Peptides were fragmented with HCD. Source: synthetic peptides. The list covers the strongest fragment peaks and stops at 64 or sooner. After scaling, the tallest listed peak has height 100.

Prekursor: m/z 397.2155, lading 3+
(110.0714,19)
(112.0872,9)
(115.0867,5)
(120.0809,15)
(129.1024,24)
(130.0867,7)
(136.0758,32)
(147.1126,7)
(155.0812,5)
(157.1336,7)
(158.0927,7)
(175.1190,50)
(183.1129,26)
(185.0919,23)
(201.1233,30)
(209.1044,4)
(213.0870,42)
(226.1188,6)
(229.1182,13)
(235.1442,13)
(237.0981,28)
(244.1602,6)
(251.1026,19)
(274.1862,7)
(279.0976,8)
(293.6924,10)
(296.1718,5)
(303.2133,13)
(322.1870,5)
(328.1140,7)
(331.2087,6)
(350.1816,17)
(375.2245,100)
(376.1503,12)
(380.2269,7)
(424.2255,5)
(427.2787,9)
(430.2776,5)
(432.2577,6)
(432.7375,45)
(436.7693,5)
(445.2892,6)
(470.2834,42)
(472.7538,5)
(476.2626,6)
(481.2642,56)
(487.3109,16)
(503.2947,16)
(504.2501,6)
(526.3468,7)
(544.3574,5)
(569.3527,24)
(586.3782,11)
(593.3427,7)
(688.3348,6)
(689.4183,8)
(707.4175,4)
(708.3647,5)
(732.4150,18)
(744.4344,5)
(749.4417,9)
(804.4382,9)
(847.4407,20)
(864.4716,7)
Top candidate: IDPDYVGRVR
Est. probability: 99%
Modified residues: none
Precursor mass error: -0.4 ppm
Bonds covered: 7 of 9
Measured neutral mass: 1188.625 Da
Order not shown by the fragments: I1-D2, G7-R8
Assignments: 375.2245 = y6++, 481.2642 = y8++, 175.1190 = y1, 432.7375 = y7++, 470.2834 = y4-NH3, 213.0870 = internal DP, 136.0758 = imm. Y, 201.1233 = a2, 569.3527 = y5-NH3, 185.0919 = internal DP-CO, 847.4407 = y7-NH3, 251.1026 = internal DY-CO, 732.4150 = y6-NH3, 487.3109 = y4, 229.1182 = b2, 376.1503 = internal PDY, 586.3782 = y5, 293.6924 = y5++, 749.4417 = y6, 112.0872 = imm. R-NH3, 279.0976 = internal DY, 328.1140 = internal DPD, 274.1862 = y2, 158.0927 = y1-NH3, 864.4716 = y7, 476.2626 = internal YVGR, 244.1602 = y4++, 424.2255 = y7-NH3++, 472.7538 = y8-NH3++